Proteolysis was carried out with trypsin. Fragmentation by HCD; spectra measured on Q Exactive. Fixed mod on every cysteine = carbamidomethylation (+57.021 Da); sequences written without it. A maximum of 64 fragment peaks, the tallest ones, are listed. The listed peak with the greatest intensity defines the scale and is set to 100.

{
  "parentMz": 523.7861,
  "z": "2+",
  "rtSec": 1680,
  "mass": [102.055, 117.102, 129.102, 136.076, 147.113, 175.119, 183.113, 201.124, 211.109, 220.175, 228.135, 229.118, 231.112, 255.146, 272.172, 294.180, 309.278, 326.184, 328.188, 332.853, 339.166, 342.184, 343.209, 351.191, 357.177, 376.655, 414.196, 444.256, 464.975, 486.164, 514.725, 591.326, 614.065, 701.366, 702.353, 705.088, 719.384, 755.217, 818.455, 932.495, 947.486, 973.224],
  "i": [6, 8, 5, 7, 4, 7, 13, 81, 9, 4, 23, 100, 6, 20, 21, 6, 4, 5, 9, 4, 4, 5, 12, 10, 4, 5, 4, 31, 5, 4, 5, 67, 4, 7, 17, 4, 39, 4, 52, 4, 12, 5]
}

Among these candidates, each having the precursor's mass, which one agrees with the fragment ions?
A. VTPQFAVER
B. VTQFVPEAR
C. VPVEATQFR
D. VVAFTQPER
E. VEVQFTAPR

E fits best.

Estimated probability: 99%
Peak labels:
102.06  imm. E
175.12  y1+
201.12  a2+
211.11  b2-H2O+
228.14  int. VQ
229.12  b2+
255.15  y2-NH3+
272.17  y2+
326.18  y3-NH3+
328.19  b3+
339.17  int. EVQ-H2O
343.21  y3+
351.19  y6-H2O++
357.18  int. EVQ
444.26  y4+
591.33  y5+
702.35  y6-NH3+
719.38  y6+
818.46  y7+
947.49  y8+